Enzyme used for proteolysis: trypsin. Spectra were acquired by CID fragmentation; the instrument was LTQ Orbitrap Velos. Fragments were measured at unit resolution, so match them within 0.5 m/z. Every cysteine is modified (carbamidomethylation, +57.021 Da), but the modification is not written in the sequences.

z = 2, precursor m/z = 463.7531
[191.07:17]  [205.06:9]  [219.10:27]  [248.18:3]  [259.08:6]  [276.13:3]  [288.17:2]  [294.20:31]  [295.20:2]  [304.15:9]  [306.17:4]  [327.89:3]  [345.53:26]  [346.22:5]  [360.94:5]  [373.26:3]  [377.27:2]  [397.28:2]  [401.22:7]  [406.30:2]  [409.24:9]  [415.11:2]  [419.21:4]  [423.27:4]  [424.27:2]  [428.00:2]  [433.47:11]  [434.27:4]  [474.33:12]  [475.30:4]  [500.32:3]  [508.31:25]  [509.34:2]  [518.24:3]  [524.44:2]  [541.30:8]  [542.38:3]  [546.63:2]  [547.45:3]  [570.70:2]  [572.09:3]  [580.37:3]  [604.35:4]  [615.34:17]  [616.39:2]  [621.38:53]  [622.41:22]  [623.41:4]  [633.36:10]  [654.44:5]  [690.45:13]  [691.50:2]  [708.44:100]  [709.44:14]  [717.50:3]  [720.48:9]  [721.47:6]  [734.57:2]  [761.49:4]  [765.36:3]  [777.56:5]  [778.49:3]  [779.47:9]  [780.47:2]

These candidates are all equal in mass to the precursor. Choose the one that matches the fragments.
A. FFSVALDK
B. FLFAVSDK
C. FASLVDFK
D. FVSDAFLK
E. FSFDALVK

C fits best. Ion matches (b and y): 3 for A, 2 for B, 11 for C, 2 for D and 3 for E.

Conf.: 0.99
Labelled peaks: 191.07 = a2 | 219.10 = b2 | 288.17 = b3-H2O | 294.20 = y2 | 306.17 = b3 | 401.22 = b4-H2O | 409.24 = y3 | 419.21 = b4 | 500.32 = b5-H2O | 508.31 = y4 | 509.34 = y4 M+1 | 518.24 = b5 | 604.35 = y5-NH3 | 615.34 = b6-H2O | 616.39 = b6-H2O M+1 | 621.38 = y5 | 622.41 = y5 M+1 | 633.36 = b6 | 690.45 = y6-H2O | 691.50 = y6-H2O M+1 | 708.44 = y6 | 709.44 = y6 M+1 | 761.49 = y7-H2O | 779.47 = y7 | 780.47 = b7